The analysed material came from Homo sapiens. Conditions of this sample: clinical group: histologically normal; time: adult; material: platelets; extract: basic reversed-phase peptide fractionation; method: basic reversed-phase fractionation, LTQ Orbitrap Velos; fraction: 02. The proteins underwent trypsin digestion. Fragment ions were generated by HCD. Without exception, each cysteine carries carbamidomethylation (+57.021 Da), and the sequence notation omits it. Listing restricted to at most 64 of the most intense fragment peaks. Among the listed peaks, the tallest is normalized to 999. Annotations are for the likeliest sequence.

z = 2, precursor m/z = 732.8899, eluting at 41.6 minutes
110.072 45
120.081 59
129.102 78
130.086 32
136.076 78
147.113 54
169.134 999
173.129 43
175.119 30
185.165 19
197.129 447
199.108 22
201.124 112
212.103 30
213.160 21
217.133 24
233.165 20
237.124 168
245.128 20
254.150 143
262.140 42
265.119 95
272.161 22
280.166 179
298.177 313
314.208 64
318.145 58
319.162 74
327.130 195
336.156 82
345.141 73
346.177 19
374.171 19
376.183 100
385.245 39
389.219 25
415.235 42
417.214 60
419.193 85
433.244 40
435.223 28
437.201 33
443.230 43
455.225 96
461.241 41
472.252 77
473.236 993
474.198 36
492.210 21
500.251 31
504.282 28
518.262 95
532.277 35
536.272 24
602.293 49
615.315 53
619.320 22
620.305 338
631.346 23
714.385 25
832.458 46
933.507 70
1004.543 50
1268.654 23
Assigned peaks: 120.081 imm. F, 129.102 y1-18, 130.086 y1-17, 136.076 imm. Y, 147.113 y1, 169.134 a2, 173.129 int VT-28, 185.165 int VI-28, 197.129 b2, 201.124 int VT, 212.103 int PGG, 213.160 int VI, 217.133 int FP-28, 237.124 int TY-28, 245.128 int FP, 254.150 int ATV-18, 262.140 y2, 265.119 int TY, 272.161 int ATV, 280.166 b3-18, 298.177 b3, 314.208 int TVI, 318.145 int TYA-18, 319.162 y3, 327.130 int PGGN(deam), 336.156 int TYA, 376.183 y4, 385.245 int ATVI, 415.235 int IFPG, 433.244 a4, 435.223 int VTYA, 437.201 int TYAT, 443.230 b4-18, 461.241 b4, 473.236 y5, 504.282 a5, 532.277 b5, 615.315 b6-18, 620.305 y6, 714.385 b7-18, 832.458 y8, 933.507 y9, 1004.543 y10, 1268.654 y12
Putative peptide: PVTYATVIFPGGN(deam)K - 99%
Chemical formula: C69H105N15O20; Theoretical neutral mass: 1463.7660 Da; Precursor mass error: -0.5 ppm; Neutral mass: 1463.765 Da